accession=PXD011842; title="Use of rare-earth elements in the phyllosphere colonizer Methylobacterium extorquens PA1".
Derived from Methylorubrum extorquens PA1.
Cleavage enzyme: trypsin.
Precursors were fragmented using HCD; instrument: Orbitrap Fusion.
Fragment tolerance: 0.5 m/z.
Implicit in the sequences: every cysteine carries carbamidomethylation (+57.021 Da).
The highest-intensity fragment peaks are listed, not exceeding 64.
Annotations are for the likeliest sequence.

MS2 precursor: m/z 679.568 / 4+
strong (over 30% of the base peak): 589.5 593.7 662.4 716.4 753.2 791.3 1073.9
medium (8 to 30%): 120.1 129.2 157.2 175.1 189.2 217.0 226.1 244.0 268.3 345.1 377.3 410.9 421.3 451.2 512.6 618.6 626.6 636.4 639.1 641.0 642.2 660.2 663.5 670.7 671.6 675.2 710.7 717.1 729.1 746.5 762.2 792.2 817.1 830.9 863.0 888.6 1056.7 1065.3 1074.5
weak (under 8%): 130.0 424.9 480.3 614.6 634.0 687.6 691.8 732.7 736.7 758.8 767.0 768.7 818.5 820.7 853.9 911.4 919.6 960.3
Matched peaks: 175.1: y(1)+; 268.3: y(4)++; 820.7: y(7)+; 410.9: y(7)++; 641.0: y(11)++; 762.2: y(14)++; 830.9: y(15)++; 960.3: y(18)++; 1073.9: y(21)++; 716.4: y(21)+++; 758.8: y(22)+++; 791.3: y(23)+++; 129.2: b(2)+; 244.0: b(3)+; 345.1: b(4)+; 768.7: b(17)++; 157.2: y(1)-H2O+; 226.1: b(3)-H2O+; 675.2: precursor-H2O++++; 120.1: F immonium
Proposed peptide: GADTPQGGLSGNHGADTPFDLGDGFRR (prob. 99%)
Elemental formula: C114H171N37O41
Theoretical neutral mass: 2714.2433 Da
Matched intensity: 39%
Cleavages seen: 13 of 26
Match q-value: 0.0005
Observed mass: 2714.243 Da
Residues whose order the peaks leave open: G1-A2, G7-L9, S10-N12, G14-D16, P18-D20, L21-D23, G24-R26